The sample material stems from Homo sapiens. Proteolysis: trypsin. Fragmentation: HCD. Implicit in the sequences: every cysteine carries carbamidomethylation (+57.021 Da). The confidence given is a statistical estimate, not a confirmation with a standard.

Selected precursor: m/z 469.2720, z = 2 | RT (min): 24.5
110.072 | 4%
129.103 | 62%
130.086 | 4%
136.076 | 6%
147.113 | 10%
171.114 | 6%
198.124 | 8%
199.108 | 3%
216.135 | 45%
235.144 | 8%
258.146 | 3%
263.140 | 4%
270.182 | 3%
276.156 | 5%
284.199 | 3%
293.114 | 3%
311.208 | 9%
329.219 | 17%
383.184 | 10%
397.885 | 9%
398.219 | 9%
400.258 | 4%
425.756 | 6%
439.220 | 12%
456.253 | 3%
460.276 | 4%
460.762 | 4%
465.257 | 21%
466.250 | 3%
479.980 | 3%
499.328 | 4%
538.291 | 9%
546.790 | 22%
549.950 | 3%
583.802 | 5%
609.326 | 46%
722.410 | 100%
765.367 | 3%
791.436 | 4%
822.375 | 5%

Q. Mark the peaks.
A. y1 +K = 147.11; y2 +E = 276.16; y3 +Y = 439.22; y4 +V = 538.29; y5 +A = 609.33; y6 +I = 722.41; y7^2 +K = 425.76; b2 +SK = 216.14; b3 +I = 329.22; b4 +A = 400.26; b5 +V = 499.33; b7 +YE = 791.44; y1-H2O = 129.10; y1-NH3 = 130.09; y2-H2O = 258.15; b2-H2O = 198.12; b2-NH3 = 199.11; b3-H2O = 311.21; parent-NH3^2 = 460.76; internal AV = 171.11; internal VY-CO = 235.14; internal VY = 263.14; internal IAV = 284.20; internal YE = 293.11; Y immonium = 136.08

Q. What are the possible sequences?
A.
  SKIAVYEK (near certain)

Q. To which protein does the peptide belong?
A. Glutamate receptor 3 (GRIA3, P42263), residues 694 to 701; it is shared, with other genes numbering 1.

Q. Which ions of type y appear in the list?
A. y1, y2, y3, y4, y5, y6 and y7.

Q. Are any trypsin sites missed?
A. Uncut after K2; total 1.

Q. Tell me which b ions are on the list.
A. b2, b3, b4, b5 and b7.